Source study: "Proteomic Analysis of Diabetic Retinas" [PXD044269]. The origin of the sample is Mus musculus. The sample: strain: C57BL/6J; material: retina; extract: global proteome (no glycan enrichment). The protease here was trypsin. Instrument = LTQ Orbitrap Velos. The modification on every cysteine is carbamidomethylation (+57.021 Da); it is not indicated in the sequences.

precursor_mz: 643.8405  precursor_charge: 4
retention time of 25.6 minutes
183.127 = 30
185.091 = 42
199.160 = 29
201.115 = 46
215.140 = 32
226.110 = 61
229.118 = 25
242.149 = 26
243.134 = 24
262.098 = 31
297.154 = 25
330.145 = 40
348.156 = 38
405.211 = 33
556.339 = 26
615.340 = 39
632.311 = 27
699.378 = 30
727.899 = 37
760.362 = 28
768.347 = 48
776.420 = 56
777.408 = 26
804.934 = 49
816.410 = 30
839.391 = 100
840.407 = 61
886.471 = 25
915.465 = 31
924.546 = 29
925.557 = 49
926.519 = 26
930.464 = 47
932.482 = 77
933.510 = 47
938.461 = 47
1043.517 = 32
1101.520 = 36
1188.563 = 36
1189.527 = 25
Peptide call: NQPSPQAGLAGPGPAGYGAARPTIPAR [0.60]
Neutral mass: 2571.333 Da
Fragment ions:
183.127 = 30 (?)
185.091 = 42 (?)
199.160 = 29 (?)
201.115 = 46 (?)
215.140 = 32 (?)
226.110 = 61 (?)
229.118 = 25 (?)
242.149 = 26 (?)
243.134 = 24 (?)
262.098 = 31 (?)
297.154 = 25 (?)
330.145 = 40 (?)
348.156 = 38 (?)
405.211 = 33 (?)
556.339 = 26 (?)
615.340 = 39 (y12^2+)
632.311 = 27 (?)
699.378 = 30 (y14^2+)
727.899 = 37 (y15^2+)
760.362 = 28 (?)
768.347 = 48 (?)
776.420 = 56 (y16^2+)
777.408 = 26 (y25^3+)
804.934 = 49 (y17^2+)
816.410 = 30 (?)
839.391 = 100 (?)
840.407 = 61 (?)
886.471 = 25 (?)
915.465 = 31 (?)
924.546 = 29 (?)
925.557 = 49 (?)
926.519 = 26 (?)
930.464 = 47 (?)
932.482 = 77 (?)
933.510 = 47 (?)
938.461 = 47 (?)
1043.517 = 32 (?)
1101.520 = 36 (b12-17)
1188.563 = 36 (?)
1189.527 = 25 (?)